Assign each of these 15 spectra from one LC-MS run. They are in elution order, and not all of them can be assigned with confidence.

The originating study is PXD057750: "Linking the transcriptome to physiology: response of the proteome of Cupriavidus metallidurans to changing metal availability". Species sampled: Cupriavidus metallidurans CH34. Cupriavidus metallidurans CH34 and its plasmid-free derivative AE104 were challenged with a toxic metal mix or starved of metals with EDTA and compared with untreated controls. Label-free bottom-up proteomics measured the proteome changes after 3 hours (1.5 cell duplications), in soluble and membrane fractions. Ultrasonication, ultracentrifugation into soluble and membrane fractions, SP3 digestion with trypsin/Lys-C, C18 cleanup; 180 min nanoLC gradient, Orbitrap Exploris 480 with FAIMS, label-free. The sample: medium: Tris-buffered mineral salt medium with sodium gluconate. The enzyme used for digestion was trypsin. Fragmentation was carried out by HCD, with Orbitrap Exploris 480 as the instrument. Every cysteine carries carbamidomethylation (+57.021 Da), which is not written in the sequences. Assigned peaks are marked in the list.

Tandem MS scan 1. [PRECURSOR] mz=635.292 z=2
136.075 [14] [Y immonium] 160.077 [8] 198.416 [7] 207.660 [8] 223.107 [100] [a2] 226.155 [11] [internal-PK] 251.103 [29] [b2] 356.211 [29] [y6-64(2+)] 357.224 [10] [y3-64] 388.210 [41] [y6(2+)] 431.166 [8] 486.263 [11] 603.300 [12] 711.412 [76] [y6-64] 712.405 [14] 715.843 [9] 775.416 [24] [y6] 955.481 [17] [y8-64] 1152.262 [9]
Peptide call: SYEDPKEVM[+15.9949]R [low, 60%]

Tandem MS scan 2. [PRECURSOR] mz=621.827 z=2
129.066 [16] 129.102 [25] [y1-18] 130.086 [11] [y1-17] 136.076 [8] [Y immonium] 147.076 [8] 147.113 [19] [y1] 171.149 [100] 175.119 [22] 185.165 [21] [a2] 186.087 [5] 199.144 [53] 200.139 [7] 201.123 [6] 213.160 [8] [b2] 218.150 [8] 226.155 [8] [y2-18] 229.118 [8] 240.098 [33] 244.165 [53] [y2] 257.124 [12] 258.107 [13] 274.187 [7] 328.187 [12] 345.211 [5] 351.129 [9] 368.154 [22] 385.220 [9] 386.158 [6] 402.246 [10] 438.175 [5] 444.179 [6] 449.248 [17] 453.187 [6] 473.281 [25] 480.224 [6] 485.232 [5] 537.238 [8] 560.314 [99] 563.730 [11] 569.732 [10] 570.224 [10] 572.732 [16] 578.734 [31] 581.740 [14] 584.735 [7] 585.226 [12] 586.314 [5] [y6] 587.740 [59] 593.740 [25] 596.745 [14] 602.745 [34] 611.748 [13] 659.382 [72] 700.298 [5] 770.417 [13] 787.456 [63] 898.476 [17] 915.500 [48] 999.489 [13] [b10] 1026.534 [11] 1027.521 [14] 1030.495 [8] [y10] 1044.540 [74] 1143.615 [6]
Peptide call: LVSYGHAGVDPK [fairly high, 90%]
Intensity explained: 14%
Looks chimeric with: VVEQQVSAQVR (2+, m/z 621.84): y1 175.119, b2 199.144, y2 274.187, b3 328.187, y3 402.246, y4 473.281, y5 560.314, y6 659.382, y8 915.500, y9 1044.540, y10 1143.615

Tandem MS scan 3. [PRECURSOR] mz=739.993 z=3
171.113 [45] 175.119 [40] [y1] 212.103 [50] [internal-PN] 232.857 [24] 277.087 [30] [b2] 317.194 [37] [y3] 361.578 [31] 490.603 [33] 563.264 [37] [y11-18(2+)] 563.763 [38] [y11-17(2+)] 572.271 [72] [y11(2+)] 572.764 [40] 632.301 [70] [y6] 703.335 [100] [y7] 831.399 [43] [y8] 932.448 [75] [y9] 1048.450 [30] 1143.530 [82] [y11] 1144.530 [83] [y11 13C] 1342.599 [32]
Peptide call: M[+15.9949]EEQNQTPTPNTQAAEDAAR [fairly high, 90%]
Intensity explained: 76%

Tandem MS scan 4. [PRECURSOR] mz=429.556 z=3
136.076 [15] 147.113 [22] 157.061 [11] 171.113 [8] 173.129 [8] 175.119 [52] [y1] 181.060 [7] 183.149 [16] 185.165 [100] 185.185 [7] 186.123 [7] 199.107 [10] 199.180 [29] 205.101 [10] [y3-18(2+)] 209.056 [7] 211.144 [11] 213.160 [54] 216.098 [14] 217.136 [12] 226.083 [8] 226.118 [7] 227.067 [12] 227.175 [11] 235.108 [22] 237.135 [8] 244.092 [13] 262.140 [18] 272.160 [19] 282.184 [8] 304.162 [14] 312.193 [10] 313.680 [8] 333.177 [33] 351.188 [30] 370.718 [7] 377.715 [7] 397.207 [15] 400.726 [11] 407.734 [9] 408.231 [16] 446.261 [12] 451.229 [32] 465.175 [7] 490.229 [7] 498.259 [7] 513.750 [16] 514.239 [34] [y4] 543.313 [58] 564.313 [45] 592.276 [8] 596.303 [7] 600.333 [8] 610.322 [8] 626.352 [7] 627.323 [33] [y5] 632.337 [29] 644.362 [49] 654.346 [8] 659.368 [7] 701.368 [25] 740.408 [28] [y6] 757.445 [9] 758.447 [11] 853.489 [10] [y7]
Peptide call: NSTMIIISHDR [fairly high, 90%]
Intensity explained: 14%
Looks chimeric with: VLTPLADK (2+, m/z 428.76): y1 147.113, b2 213.160, y2 262.140, y3 333.177, y4 446.261, y5 543.313, y6 644.362, y7 757.445

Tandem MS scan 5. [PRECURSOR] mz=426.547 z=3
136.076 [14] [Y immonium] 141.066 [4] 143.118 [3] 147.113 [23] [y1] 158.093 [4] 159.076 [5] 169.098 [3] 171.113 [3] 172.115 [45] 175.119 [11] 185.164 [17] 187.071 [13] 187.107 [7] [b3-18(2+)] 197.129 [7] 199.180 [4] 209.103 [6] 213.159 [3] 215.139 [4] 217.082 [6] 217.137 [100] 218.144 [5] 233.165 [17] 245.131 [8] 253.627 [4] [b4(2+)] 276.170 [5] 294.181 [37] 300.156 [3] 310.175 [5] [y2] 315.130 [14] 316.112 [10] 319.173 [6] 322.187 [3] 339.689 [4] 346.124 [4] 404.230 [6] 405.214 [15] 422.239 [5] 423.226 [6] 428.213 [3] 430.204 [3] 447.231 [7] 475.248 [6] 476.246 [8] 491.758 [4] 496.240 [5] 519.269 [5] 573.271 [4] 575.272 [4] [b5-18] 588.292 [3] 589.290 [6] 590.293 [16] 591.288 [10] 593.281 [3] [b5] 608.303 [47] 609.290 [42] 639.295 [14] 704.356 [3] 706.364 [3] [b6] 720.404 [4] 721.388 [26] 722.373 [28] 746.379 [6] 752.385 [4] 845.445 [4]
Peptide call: HRPDSIFDYK [fairly high, 90%]
Intensity explained: 9%
Looks chimeric with: ILAHVDALQSGR (3+, m/z 427.24): y1 175.119, y3 319.173, y4 447.231, b7 720.404, y7 746.379, y8 845.445

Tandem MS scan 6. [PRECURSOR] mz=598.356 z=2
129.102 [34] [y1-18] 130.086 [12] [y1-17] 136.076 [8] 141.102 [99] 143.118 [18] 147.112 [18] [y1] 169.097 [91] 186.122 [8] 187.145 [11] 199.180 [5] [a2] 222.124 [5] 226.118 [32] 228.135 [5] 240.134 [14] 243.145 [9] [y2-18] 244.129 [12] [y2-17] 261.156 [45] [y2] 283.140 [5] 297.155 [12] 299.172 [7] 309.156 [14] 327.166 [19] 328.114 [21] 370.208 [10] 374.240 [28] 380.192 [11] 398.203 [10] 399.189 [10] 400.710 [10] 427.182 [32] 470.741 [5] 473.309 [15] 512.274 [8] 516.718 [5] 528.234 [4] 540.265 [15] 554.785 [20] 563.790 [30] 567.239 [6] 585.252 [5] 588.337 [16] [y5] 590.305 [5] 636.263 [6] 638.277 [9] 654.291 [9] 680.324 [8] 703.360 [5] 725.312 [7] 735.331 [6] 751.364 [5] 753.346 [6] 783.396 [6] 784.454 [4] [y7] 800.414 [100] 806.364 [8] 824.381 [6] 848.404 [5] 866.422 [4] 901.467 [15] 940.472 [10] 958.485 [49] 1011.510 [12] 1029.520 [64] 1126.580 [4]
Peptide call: LLGQPVLVDNK [fairly high, 90%]
Intensity explained: 14%

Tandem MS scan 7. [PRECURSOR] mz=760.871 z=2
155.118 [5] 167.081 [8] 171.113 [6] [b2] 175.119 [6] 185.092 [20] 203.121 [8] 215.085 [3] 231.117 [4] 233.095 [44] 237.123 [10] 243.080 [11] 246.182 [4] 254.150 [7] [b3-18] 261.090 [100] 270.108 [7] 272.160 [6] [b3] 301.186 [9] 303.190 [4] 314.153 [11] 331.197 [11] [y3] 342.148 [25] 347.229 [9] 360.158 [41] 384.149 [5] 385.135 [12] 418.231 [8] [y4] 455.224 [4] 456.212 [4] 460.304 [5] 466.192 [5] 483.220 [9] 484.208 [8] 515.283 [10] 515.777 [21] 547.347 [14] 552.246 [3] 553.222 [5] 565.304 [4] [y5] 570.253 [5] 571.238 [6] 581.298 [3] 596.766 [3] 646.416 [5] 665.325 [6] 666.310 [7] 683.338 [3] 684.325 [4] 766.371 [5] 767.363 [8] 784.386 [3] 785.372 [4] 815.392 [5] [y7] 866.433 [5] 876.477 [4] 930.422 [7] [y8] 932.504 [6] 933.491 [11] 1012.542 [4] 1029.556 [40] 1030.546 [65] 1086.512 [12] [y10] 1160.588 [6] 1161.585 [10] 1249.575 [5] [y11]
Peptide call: GLTYGVDSYFSPSK [fairly high, 90%]
Intensity explained: 10%
Looks chimeric with: EMVMPGDNVSITVK (2+, m/z 760.38): y2 246.182, b2 261.090, y3 347.229, b3 360.158, y5 547.347, y6 646.416, y9 932.504, y10 1029.556

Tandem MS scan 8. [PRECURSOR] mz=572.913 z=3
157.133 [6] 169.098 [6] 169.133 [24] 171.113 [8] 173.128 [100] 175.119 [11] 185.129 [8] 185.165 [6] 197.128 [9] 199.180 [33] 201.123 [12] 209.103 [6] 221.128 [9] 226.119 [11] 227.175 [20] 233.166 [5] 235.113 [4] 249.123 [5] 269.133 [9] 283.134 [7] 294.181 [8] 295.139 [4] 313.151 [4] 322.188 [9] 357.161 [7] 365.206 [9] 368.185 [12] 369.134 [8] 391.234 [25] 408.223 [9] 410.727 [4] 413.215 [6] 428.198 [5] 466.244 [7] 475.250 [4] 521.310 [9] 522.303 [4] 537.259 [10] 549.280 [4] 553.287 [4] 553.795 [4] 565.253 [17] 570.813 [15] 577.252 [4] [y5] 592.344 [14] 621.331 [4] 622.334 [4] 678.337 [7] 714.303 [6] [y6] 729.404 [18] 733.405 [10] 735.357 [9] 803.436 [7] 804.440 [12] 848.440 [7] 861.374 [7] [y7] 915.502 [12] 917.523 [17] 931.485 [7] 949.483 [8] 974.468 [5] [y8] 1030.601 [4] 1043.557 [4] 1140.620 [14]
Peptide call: MGDFYELFHDDAEK [fairly high, 90%]
Intensity explained: 3%

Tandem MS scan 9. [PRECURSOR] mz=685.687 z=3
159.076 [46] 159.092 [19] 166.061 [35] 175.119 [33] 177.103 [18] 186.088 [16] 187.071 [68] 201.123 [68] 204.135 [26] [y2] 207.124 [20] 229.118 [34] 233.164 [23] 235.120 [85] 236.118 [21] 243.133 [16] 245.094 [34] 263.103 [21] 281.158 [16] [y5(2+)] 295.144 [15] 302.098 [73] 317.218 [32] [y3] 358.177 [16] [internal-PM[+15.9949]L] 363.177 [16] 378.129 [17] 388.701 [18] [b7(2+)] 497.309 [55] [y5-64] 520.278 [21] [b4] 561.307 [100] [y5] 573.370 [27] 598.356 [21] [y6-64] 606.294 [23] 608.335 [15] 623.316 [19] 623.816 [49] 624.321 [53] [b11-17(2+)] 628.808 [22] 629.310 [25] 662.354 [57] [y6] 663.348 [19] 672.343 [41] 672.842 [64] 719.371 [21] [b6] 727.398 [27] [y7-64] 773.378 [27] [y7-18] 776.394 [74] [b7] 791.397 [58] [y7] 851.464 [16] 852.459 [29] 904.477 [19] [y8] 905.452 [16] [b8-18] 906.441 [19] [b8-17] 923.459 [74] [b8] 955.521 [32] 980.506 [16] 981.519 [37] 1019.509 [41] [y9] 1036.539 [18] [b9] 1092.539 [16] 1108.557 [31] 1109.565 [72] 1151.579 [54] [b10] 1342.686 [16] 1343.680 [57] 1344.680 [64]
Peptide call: KYLDAQGFIDIETPM[+15.9949]LGK [high, 99%]
Intensity explained: 39%

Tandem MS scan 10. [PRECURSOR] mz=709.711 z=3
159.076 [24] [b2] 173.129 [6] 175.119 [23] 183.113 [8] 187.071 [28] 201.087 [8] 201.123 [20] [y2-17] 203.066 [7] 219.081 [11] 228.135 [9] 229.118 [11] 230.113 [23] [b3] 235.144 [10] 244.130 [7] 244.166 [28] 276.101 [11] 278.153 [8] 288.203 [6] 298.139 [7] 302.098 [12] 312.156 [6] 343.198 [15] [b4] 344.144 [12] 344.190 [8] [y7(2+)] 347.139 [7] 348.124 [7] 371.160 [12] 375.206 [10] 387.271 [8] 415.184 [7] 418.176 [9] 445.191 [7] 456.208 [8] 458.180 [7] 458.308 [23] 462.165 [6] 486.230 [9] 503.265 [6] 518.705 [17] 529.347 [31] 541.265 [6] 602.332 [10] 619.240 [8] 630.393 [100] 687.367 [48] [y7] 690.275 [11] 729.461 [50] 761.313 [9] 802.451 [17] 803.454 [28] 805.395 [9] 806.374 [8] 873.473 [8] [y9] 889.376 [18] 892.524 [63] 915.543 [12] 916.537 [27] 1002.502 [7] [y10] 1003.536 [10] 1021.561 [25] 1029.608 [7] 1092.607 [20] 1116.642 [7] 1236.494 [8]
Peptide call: SAALLAGDVDVIESVPSADVAK [fairly high, 90%]
Intensity explained: 15%
Looks chimeric with: LDDAGM[+15.9949]AAQM[+15.9949]AEYVTAAVLR (3+, m/z 710.01): y1 175.119, b2 229.118, y2 288.203, b3 344.144, y3 387.271, b4 415.184, y4 458.308, y5 529.347, b6 619.240, y6 630.393, b7 690.275, y7 729.461, b8 761.313, b9 889.376, y8 892.524, y9 1021.561, y10 1092.607, b12 1236.494

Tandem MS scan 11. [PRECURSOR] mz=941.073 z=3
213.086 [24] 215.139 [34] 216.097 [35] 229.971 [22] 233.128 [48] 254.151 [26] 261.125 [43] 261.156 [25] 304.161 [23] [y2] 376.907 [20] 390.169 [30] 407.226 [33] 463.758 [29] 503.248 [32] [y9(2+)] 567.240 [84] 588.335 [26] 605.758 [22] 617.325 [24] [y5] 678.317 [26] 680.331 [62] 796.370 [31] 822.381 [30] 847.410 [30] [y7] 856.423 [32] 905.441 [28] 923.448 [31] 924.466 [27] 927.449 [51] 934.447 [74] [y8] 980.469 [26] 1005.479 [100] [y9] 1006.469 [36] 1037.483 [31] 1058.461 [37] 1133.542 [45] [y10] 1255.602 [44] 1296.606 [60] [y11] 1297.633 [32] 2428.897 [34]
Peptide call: FADTSM[+15.9949]EAVCYYAYQASTELAEER [fairly high, 90%]
Intensity explained: 27%

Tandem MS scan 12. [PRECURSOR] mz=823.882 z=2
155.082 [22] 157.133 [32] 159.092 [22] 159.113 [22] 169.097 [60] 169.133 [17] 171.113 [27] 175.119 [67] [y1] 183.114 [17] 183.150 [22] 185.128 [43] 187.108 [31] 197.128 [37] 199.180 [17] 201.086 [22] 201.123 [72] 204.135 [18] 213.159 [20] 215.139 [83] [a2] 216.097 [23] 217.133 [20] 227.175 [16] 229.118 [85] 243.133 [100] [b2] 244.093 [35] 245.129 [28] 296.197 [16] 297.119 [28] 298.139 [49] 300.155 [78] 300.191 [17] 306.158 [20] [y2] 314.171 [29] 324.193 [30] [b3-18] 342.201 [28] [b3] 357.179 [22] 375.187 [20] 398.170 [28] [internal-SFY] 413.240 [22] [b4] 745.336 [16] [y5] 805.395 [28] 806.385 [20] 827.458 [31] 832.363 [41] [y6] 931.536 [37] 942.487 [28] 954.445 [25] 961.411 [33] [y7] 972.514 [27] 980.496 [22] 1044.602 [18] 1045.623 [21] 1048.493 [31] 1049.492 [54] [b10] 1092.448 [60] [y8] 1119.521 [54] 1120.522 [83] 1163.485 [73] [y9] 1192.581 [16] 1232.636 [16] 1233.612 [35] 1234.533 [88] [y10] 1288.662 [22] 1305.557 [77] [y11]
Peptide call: ELVAAAMESFYEMR [high, 99%]
Intensity explained: 36%

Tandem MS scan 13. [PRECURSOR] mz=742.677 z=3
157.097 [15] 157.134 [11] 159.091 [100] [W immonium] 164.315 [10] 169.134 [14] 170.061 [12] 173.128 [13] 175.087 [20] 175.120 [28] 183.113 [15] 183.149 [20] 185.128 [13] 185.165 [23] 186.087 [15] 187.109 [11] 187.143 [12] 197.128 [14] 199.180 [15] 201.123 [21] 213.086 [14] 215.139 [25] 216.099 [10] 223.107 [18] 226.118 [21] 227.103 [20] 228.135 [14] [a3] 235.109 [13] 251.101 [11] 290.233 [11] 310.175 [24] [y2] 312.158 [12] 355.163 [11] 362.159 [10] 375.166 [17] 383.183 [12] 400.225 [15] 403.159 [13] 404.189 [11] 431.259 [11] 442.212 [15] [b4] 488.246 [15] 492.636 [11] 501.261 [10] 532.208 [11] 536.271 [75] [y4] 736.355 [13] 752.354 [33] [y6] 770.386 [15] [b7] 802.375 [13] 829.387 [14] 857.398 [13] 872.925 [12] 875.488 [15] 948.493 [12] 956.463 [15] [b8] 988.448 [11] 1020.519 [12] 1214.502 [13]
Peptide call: TPGWISQWEEM[+15.9949]ITDPEYK [fairly high, 90%]
Intensity explained: 29%

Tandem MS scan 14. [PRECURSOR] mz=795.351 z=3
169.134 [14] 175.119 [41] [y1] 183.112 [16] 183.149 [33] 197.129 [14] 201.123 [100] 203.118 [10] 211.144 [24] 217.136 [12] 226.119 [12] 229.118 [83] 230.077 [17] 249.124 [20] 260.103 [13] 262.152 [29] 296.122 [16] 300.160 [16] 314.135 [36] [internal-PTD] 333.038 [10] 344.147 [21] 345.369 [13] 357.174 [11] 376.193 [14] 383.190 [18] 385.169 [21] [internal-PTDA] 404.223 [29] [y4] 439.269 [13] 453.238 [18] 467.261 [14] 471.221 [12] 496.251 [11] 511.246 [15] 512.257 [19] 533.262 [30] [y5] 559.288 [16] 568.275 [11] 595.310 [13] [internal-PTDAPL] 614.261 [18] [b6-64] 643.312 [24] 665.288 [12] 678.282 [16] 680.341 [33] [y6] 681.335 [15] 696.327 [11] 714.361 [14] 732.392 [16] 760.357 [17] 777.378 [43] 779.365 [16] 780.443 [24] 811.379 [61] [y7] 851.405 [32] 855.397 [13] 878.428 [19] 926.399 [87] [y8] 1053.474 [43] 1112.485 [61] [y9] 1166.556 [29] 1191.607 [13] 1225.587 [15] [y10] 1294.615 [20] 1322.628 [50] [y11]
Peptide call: GMNDM[+15.9949]LPTDAPLWDMFESAAR [low, 45%]; else GM[+15.9949]NDMLPTDAPLWDMFESAAR [low, 40%]
The fragments leave the site open.

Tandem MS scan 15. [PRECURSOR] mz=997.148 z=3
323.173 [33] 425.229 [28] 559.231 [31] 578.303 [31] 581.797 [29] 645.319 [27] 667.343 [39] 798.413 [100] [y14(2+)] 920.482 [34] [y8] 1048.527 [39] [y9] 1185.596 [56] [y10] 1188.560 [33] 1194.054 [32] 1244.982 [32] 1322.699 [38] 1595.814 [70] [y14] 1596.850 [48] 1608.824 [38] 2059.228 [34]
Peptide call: SAESNWDFWTGLPEALHQVTIVMSDR [low, 60%]